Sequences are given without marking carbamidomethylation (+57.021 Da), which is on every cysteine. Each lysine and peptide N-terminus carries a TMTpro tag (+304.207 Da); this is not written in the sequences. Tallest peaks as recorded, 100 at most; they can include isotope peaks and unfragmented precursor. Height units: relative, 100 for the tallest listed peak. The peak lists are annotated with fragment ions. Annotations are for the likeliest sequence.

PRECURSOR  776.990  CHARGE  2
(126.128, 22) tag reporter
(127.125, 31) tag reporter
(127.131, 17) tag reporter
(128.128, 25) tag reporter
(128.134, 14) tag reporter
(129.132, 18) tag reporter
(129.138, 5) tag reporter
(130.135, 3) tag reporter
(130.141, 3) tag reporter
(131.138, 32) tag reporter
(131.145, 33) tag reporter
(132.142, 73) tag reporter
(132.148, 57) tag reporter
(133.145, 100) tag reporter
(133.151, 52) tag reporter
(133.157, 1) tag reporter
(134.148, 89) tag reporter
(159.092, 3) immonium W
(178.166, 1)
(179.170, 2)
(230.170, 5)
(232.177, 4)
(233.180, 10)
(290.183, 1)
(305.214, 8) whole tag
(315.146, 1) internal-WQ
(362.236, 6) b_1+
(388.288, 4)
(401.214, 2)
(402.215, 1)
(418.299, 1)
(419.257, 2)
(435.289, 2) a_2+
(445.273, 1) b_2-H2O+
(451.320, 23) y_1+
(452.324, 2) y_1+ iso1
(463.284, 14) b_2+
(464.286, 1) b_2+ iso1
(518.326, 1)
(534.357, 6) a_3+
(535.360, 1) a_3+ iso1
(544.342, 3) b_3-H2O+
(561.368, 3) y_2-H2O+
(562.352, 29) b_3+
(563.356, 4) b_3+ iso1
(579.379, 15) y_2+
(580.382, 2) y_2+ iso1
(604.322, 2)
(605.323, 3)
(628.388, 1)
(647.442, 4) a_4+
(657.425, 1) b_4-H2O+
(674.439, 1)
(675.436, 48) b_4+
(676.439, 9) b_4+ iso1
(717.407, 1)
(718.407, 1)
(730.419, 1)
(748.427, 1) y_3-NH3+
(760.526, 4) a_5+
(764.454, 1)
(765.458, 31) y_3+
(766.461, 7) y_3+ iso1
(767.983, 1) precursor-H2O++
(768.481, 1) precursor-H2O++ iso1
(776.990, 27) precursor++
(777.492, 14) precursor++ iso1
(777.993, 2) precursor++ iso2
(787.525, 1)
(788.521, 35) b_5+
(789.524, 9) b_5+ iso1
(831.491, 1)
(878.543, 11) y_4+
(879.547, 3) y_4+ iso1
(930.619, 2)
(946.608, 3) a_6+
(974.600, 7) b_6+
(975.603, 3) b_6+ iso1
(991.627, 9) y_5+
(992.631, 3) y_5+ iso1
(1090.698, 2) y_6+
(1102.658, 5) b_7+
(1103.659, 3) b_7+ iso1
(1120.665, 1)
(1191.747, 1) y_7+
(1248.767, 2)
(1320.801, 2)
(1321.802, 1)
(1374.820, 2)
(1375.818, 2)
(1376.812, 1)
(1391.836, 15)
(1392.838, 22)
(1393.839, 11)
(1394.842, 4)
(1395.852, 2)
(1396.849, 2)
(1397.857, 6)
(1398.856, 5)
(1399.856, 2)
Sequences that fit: {"GTVLIWQK": 0.99}
PTMs: only the fixed ones | Formula: C61[13C]14H123N13[15N]4O17 | Bonds covered: 7 of 7 | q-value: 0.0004 | Organism: Homo sapiens

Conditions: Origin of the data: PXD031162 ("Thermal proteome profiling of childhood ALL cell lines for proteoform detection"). Origin (species): Homo sapiens. Thermal proteome profiling of 20 childhood B cell precursor acute lymphoblastic leukemia cell lines was used to detect functional proteoform groups from peptide melting curves and to link proteoform thermal stability to drug sensitivity. Each TMTpro 16-plex set combines eight heating temperatures (41–63 °C) of two cell lines and was deeply fractionated by HiRIEF before LC-MS/MS. Sample details: material: cells; health: childhood B cell precursor acute lymphoblastic leukemia; extract: soluble protein after heat treatment; fraction: 56. Digested with trypsin. Fragmentation: HCD; instrument: Q Exactive HF.